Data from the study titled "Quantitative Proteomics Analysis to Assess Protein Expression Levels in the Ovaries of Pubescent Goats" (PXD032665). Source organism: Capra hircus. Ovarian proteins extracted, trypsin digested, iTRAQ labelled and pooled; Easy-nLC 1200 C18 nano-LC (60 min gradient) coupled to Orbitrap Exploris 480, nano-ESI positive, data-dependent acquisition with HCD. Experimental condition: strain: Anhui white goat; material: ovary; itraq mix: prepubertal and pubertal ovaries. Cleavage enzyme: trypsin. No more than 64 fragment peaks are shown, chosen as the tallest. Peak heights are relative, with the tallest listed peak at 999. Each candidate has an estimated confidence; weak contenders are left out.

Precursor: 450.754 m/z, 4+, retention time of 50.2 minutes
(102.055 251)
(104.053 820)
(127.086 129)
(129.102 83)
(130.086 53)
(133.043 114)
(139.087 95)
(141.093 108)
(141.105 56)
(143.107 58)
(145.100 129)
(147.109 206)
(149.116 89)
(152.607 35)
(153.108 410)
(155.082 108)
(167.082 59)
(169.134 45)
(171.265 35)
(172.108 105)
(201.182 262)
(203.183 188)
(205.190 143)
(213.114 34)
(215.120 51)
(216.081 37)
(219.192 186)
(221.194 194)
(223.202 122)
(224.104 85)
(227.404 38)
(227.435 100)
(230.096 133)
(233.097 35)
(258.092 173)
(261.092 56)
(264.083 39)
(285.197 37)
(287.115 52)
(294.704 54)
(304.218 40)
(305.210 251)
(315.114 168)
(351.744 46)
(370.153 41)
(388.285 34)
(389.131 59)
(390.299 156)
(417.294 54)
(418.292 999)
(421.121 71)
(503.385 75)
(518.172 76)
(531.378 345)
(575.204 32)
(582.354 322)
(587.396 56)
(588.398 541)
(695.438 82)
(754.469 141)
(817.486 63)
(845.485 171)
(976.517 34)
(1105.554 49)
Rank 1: (+304.21)-LLGPC(+57.02)MEIMK(+304.21), confident, 99%
Share of listed intensity explained: 52%; Observed mass: 1798.987 Da
Peak identities:
(102.055 251) "imm(E)"
(104.053 820) "imm(M)"
(127.086 129) "internal-GP-CO"
(129.102 83) "unknown"
(130.086 53) "unknown"
(133.043 114) "imm(C(cam))"
(139.087 95) "unknown"
(141.093 108) "unknown"
(141.105 56) "unknown"
(143.107 58) "unknown"
(145.100 129) "unknown"
(147.109 206) "unknown"
(149.116 89) "unknown"
(152.607 35) "unknown"
(153.108 410) "unknown"
(155.082 108) "internal-GP"
(167.082 59) "unknown"
(169.134 45) "unknown"
(171.265 35) "unknown"
(172.108 105) "unknown"
(201.182 262) "unknown"
(203.183 188) "unknown"
(205.190 143) "unknown"
(213.114 34) "unknown"
(215.120 51) "unknown"
(216.081 37) "unknown"
(219.192 186) "unknown"
(221.194 194) "unknown"
(223.202 122) "unknown"
(224.104 85) "unknown"
(227.404 38) "unknown"
(227.435 100) "unknown"
(230.096 133) "unknown"
(233.097 35) "unknown"
(258.092 173) "unknown"
(261.092 56) "unknown"
(264.083 39) "unknown"
(285.197 37) "unknown"
(287.115 52) "unknown"
(294.704 54) "unknown"
(304.218 40) "unknown"
(305.210 251) "intact tag"
(315.114 168) "unknown"
(351.744 46) "unknown"
(370.153 41) "unknown"
(388.285 34) "unknown"
(389.131 59) "internal-PC(+57.02)M"
(390.299 156) "a1"
(417.294 54) "unknown"
(418.292 999) "b1"
(421.121 71) "unknown"
(503.385 75) "a2"
(518.172 76) "internal-PC(+57.02)ME"
(531.378 345) "b2"
(575.204 32) "unknown"
(582.354 322) "y2"
(587.396 56) "unknown"
(588.398 541) "b3"
(695.438 82) "y3"
(754.469 141) "unknown"
(817.486 63) "a5"
(845.485 171) "b5"
(976.517 34) "b6"
(1105.554 49) "b7"